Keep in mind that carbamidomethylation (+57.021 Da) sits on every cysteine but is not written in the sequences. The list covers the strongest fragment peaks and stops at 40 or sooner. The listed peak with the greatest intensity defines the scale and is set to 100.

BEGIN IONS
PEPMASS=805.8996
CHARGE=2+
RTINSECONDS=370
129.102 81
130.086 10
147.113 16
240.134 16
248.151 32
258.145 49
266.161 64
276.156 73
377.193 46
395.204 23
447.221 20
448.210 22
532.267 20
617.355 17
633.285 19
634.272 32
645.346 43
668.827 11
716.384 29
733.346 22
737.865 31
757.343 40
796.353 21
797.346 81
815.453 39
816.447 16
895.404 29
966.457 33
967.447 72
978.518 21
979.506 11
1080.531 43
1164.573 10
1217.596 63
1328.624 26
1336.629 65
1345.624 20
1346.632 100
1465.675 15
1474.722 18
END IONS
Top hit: HKEHIAVYGEGNEK, 99%
Modified residues: none
Monoisotopic mass: 1609.7849 Da
Intensity explained: 54%
Backbone bonds with an ion: 10 of 13
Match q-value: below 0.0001
Species: Sordaria macrospora
Observed mass: 1609.785 Da
Residues the ladder does not order: H1-K2, G9-E10, G11-N12
Peak identities:
ion	m/z
y1-H2O	129.10
y1-NH3	130.09
y1	147.11
b2-H2O	248.15
y2-H2O	258.15
b2	266.16
y2	276.16
b3-H2O	377.19
b3	395.20
y4	447.22
y8 2+	448.21
b4	532.27
a5	617.36
y6	633.29
b5	645.35
b6	716.38
y7	796.35
b7	815.45
y8	895.40
y9	966.46
b8	978.52
b10	1164.57
y12-NH3	1328.62
y12	1345.62

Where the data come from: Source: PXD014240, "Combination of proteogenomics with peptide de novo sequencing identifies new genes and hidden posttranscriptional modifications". Species sampled: Sordaria macrospora. Sample conditions: strain: R19027 (wild type); genotype: wild type; genome: PRJNA391581; material: mycelium; time: 7 days; medium: BMM liquid medium; method: trypsin digestion, pH 8. Proteins were cut into peptides with trypsin.